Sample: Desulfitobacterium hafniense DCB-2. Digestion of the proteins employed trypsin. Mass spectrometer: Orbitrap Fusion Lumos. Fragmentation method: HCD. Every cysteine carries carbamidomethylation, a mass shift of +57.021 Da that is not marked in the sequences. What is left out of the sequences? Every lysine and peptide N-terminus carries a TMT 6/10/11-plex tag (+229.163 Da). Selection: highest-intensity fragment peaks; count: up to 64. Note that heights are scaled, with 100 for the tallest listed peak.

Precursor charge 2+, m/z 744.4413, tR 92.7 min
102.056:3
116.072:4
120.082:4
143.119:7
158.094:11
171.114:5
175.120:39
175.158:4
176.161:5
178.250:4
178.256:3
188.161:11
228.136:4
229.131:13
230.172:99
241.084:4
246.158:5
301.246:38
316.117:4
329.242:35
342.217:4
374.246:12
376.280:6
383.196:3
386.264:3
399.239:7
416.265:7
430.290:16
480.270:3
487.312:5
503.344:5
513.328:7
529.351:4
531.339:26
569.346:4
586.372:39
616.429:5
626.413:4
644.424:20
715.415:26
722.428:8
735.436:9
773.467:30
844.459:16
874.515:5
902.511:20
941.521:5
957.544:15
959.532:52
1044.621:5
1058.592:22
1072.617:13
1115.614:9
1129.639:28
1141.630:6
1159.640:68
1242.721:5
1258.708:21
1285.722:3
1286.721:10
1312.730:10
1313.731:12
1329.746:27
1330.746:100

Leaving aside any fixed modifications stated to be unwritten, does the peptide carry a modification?
The answer is no.

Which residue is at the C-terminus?
R = arginine.

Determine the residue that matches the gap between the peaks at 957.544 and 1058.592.
The spacing of 101.048 matches threonine (T), whose residue mass is 101.048.

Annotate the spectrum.
y1 (175.120); y2 (246.158); y4 (416.265); y5 (529.351); y6 (586.372); y7 (715.415); y8 (844.459); y9 (957.544); y10 (1058.592); y11 (1159.640); b1 (329.242); b2 (430.290); b3 (531.339); b4 (644.424); b5 (773.467); b6 (902.511); b7 (959.532); b8 (1072.617); b9 (1129.639); b10 (1242.721); y1-NH3 (158.094); y2-NH3 (229.131); y3-NH3 (342.217); y4-NH3 (399.239); y6-NH3 (569.346); y11-H2O (1141.630); b3-H2O (513.328); b4-H2O (626.413); b7-H2O (941.521); a1 (301.246); a3 (503.344); a4 (616.429); a6 (874.515); a8 (1044.621); precursor-H2O(2+) (735.436); GI-CO internal (143.119); GI internal (171.114); GIG internal (228.136); EEG internal (316.117); E immonium (102.056); intact tag (230.172)

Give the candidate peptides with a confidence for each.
{"VTTIEEGIGLAR": "99%"}

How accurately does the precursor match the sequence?
Error +8.2 ppm vs. calculated m/z 744.4352.

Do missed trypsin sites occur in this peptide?
Missed cleavages: none.

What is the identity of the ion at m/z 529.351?
The peak at m/z 529.351 comes from y5, that is, the last 5 residues (IGLAR), charge 1+.

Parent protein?
NADH:flavin oxidoreductase/NADH oxidase (Dhaf_1659, B8FPP1), residues 298 to 309.